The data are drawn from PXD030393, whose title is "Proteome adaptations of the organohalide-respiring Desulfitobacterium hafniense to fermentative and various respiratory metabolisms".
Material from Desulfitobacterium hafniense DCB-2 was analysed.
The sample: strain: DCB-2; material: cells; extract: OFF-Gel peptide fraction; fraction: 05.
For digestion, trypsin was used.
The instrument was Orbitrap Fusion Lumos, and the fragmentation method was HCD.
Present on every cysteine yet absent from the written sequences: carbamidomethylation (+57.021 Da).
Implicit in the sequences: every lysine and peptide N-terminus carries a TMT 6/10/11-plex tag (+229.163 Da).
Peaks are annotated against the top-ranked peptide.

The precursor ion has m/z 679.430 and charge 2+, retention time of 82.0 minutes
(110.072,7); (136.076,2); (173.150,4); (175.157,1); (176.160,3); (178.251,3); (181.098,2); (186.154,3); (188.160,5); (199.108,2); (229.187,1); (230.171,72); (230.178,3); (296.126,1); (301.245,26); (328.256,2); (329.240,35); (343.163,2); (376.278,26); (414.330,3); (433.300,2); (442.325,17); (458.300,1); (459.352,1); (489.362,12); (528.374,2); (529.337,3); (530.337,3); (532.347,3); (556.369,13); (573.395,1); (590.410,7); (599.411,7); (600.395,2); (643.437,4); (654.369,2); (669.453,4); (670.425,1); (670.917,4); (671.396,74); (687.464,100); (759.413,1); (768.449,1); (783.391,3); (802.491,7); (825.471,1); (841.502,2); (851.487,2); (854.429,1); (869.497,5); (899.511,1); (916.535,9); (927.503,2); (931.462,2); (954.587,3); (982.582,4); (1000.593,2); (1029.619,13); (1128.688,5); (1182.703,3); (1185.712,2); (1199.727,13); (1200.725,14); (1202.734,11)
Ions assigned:
- y_1, 376.278
- y_2, 489.362
- y_3, 590.410
- y_4, 687.464
- y_5, 802.491
- y_6, 916.535
- y_7, 1029.619
- b_1, 329.240
- b_2, 442.325
- b_3, 556.369
- b_4, 671.396
- b_5, 768.449
- b_6, 869.497
- b_7, 982.582
- y_4-H2O, 669.453
- y_6-NH3, 899.511
- b_4-NH3, 654.369
- b_6-H2O, 851.487
- a_1, 301.245
- a_2, 414.330
- a_3, 528.374
- a_6, 841.502
- a_7, 954.587
- p-H2O^2+, 670.425
- p-NH3^2+, 670.917
- int(PT-H2O), 181.098
- int(PT), 199.108
- int(LND), 343.163
- intact tag, 230.171
Proposed sequence: VLNDPTLK (0.99)
Formula: C56[13C]8H110N12[15N]2O17; Matched intensity: 79%; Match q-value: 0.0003; Protein: Delta-aminolevulinic acid dehydratase (Dhaf_3351, B8G2L9); Position in protein: 137-144; Protein's organism: Desulfitobacterium hafniense; Measured neutral mass: 1356.845 Da
Another precursor seems to contribute: GYFADALHGDLSQQQR (3+), giving y_6 759.413, b_5 783.391, b_6 854.429, y_8 931.462